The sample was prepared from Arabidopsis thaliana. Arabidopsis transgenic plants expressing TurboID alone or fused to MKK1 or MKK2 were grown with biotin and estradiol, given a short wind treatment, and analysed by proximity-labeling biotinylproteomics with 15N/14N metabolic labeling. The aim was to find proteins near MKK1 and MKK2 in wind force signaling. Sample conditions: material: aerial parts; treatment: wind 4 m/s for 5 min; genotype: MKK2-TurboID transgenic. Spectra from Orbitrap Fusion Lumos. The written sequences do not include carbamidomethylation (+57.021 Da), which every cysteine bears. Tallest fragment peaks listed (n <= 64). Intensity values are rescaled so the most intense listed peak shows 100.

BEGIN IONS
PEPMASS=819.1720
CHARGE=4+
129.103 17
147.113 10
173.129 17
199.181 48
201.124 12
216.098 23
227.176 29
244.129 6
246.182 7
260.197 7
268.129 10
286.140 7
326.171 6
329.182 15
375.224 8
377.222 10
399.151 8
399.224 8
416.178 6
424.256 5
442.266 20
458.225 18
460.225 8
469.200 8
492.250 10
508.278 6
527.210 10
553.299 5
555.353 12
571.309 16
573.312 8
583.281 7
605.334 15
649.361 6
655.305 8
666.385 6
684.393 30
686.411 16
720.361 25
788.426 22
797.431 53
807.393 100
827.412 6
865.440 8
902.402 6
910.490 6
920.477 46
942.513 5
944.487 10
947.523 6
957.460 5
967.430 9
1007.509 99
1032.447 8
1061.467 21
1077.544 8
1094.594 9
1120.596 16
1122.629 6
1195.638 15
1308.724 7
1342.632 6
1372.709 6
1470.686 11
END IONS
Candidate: IISQLEPEVLS[Phospho]PIKPADDQLSLSDLDMVK (99%)
Mods: phosphorylation on S11 | Chemical formula: C141H238N33O51PS | Calculated mass: 3272.6503 Da | Precursor mass error: +2.6 ppm | Backbone bonds with an ion: 16 of 28 | Protein match: Mitogen-activated protein kinase kinase 2 (MKK2, Q9S7U9) | Position in protein: 46-74 | Precursor neutral mass: 3272.659 Da
Fragment annotation: y(1)-H2O at 129.103, y(1) at 147.113, IS-CO internal at 173.129, a(2) at 199.181, IS internal at 201.124, SQ internal at 216.098, b(2) at 227.176, y(2) at 246.182, PEV internal at 326.171, ISQ internal at 329.182, y(3) at 377.222, PADD internal at 399.151, b(4)-H2O at 424.256, b(4) at 442.266, SQLE internal at 458.225, y(4) at 492.250, PADDQ internal at 527.210, b(5) at 555.353, y(5) at 605.334, b(6)-H2O at 666.385, b(6) at 684.393, y(6) at 720.361, y(7) at 807.393, b(8) at 910.490, y(8) at 920.477, y(17)++ at 944.487, y(9) at 1007.509, b(19)++ at 1077.544, y(10) at 1120.596